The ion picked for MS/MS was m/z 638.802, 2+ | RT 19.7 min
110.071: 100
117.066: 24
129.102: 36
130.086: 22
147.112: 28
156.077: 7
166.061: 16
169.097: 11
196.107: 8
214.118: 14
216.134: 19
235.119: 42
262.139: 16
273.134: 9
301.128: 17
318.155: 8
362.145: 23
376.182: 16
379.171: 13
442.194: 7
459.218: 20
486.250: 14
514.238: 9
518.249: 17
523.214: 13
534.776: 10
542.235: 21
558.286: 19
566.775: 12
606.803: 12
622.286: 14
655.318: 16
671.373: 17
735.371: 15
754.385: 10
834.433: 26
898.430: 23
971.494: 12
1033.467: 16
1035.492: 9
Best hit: (cam)-SPHYIVM(ox)NDK
How sure: 90%
Monoisotopic mass: 1275.5918 Da | Bond coverage: 9 of 9 | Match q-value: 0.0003 | Protein: Glutamate/gamma-aminobutyrate antiporter (gadC, P58229) | Position in protein: 500-509 | Organism: Escherichia coli
Ion assignments: 110.071 (H immonium), 235.119 (int PH), 129.102 (y1-H2O), 147.112 (y1), 834.433 (y7-CH4SO), 117.066 (a1), 898.430 (y7), 130.086 (y1-NH3), 542.235 (b4), 459.218 (y4-CH4SO), 558.286 (y5-CH4SO), 671.373 (y6-CH4SO), 301.128 (int HY), 518.249 (y8 2+), 262.139 (y2), 376.182 (y3), 655.318 (b5), 735.371 (y6), 486.250 (y8-CH4SO 2+), 622.286 (y5), 214.118 (a2), 379.171 (b3), 523.214 (y4), 566.775 (y9 2+), 971.494 (y8-CH4SO), 606.803 (p-CH4SO 2+), 534.776 (y9-CH4SO 2+), 754.385 (b6), 514.238 (a4), 273.134 (int HY-CO), 1035.492 (y8)

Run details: The origin of the sample is Escherichia coli. Protease used: trypsin. Mass spectrometer: Q Exactive. Fragmentation method: HCD.